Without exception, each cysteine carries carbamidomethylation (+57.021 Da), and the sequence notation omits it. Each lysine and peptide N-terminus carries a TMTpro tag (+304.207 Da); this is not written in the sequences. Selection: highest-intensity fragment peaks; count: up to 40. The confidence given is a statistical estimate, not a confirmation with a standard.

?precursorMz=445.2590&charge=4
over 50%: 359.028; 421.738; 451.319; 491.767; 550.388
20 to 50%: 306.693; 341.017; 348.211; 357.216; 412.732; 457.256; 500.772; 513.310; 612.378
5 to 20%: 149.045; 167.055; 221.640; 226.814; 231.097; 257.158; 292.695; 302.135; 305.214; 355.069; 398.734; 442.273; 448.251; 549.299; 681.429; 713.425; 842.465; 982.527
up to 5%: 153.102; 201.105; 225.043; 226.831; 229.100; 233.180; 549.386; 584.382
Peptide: HAVTEASPMVK
Conf.: 0.99
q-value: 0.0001; Precursor neutral mass: 1777.007 Da
Fragment assignments: internal PM-28 (201.105); b1(2+) (221.640); internal PM (229.100); internal TE (231.097); b2(2+) (257.158); internal TEA (302.135); intact tag (305.214); b3(2+) (306.693); b4-18(2+) (348.211); b4(2+) (357.216); b5-18(2+) (412.732); b5(2+) (421.738); b1 (442.273); b6-18(2+) (448.251); y1 (451.319); b6(2+) (457.256); b7-18(2+) (491.767); b7(2+) (500.772); b2 (513.310); b8(2+) (549.299); y2 (550.388); a3 (584.382); b3 (612.378); y3 (681.429); b4 (713.425); b5 (842.465); b7-18 (982.527)

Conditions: Protease for the digest: trypsin. Spectra from Orbitrap Fusion Lumos.